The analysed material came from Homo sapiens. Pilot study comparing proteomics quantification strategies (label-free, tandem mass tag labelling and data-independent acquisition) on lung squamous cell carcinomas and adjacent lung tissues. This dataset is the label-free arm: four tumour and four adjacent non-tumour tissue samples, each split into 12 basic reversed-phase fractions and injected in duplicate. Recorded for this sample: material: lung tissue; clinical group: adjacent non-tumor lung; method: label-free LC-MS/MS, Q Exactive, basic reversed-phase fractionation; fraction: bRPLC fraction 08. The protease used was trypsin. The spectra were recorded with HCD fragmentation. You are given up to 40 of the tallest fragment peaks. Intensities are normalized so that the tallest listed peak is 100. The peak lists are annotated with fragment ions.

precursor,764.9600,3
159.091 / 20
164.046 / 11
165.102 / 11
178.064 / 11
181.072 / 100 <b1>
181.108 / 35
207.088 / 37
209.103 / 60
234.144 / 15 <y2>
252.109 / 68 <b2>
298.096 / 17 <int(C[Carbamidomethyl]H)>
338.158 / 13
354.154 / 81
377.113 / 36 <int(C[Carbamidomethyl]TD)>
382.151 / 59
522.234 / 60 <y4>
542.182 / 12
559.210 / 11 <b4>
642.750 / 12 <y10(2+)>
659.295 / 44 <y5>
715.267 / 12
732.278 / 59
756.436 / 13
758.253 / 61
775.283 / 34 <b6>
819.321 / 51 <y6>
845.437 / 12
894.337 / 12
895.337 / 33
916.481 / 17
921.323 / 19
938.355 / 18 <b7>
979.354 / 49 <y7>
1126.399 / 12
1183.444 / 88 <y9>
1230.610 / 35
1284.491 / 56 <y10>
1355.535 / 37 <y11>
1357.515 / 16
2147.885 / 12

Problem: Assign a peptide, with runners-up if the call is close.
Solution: [Carbamyl]-HAFC[Carbamidomethyl]TDYATGFC[Carbamidomethyl]C[Carbamidomethyl]HC[Carbamidomethyl]QSK
Match confidence: confident
Other possibilities: none

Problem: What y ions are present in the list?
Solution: y2, y4, y5, y6, y7, y9, y10 and y11.

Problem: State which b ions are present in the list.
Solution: b1, b2, b4, b6 and b7.